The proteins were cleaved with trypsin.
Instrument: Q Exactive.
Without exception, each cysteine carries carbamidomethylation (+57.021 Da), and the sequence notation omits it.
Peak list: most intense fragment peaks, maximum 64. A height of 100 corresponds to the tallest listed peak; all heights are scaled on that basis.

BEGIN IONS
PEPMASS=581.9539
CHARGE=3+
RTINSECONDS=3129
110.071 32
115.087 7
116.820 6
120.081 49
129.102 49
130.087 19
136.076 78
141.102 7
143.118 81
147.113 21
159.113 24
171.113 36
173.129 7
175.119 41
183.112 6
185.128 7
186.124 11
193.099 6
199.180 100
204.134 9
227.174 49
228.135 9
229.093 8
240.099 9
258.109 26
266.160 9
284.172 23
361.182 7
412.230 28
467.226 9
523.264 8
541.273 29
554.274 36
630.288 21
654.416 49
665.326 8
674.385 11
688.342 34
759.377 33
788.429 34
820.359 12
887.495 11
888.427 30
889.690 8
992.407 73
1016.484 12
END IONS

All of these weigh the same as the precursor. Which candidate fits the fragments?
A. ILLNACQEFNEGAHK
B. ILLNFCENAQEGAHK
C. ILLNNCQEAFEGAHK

It is C, ILLNNCQEAFEGAHK.

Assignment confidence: 99%
Annotation:
199.180	a2
120.081	imm(F)
129.102	y1-18
227.174	b2
688.342	y6
759.377	y7
110.071	imm(H)
888.427	y8
541.273	y5
412.230	y4
258.109	EGA internal
284.172	y2
147.113	y1
130.087	y1-17
1016.484	y9
240.099	EGA-18 internal
266.160	y2-18
523.264	y5-18